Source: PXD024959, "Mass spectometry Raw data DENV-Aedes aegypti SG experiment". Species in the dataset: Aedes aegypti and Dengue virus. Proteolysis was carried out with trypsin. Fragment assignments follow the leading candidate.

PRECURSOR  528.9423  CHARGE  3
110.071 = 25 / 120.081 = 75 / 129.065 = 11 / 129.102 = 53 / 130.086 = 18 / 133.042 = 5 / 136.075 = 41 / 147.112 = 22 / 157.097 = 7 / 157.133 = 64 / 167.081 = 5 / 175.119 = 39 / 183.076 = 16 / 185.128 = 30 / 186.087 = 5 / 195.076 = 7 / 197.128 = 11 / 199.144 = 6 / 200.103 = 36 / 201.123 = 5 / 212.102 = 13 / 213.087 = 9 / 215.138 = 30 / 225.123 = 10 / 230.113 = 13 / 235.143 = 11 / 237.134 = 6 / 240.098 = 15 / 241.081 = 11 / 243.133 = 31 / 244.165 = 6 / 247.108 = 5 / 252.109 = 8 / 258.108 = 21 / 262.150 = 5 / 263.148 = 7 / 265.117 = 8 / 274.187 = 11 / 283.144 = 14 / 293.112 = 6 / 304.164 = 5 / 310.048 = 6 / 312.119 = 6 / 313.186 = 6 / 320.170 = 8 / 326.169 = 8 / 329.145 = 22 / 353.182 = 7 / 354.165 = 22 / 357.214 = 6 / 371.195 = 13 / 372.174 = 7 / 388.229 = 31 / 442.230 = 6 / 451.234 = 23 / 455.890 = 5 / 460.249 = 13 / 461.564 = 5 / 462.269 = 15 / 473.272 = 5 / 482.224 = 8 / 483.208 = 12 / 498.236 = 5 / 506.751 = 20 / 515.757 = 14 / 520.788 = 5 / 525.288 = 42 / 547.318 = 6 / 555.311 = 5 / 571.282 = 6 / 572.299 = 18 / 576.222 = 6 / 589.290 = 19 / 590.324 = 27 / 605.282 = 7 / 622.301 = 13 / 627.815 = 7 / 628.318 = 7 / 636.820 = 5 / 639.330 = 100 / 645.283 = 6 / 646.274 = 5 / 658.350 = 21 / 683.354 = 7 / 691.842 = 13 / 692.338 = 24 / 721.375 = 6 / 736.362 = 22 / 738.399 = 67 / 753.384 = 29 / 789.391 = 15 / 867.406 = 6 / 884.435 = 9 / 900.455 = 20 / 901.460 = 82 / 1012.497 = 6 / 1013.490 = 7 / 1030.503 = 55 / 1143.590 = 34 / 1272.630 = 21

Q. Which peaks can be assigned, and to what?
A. 175.12 -> y1 +R; 274.19 -> y2 +V; 388.23 -> y3 +N; 525.29 -> y4 +H; 263.15 -> y4++; 639.33 -> y5 +N; 320.17 -> y5++; 738.40 -> y6 +V; 901.46 -> y7 +Y; 451.23 -> y7++; 1030.50 -> y8 +E; 515.76 -> y8++; 1143.59 -> y9 +L; 572.30 -> y9++; 1272.63 -> y10 +E; 636.82 -> y10++; 736.36 -> y12++ +AQ; 185.13 -> b2 +IA; 313.19 -> b3 +Q; 442.23 -> b4 +E; 555.31 -> b5 +L; 622.30 -> y5-NH3; 721.38 -> y6-NH3; 884.44 -> y7-NH3; 1012.50 -> y8-H2O; 506.75 -> y8-H2O++; 627.82 -> y10-H2O++; 691.84 -> y11-H2O++; 692.34 -> y11-NH3++; 157.13 -> a2; 200.10 -> int. AQ; 215.14 -> int. EL-CO; 225.12 -> int. EL-H2O; 230.11 -> int. QE-CO; 240.10 -> int. QE-H2O; 243.13 -> int. EL; 252.11 -> int. NH; 258.11 -> int. QE; 265.12 -> int. EY-CO; 293.11 -> int. EY; 329.15 -> int. AQE; 354.17 -> int. ELE-H2O; 372.17 -> int. ELE; 110.07 -> imm H; 136.08 -> imm Y; 628.32 -> y10-H2O++ M+1

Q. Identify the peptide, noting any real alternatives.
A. IAQELEYVNHNVR
Posterior probability: 99%

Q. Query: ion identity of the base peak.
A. mz=639.330; ion=y5; description=the last 5 residues (NHNVR), charge 1+

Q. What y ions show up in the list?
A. y1, y2, y3, y4, y5, y6, y7, y8, y9, y10 and y12.

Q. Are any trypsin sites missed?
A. It has none.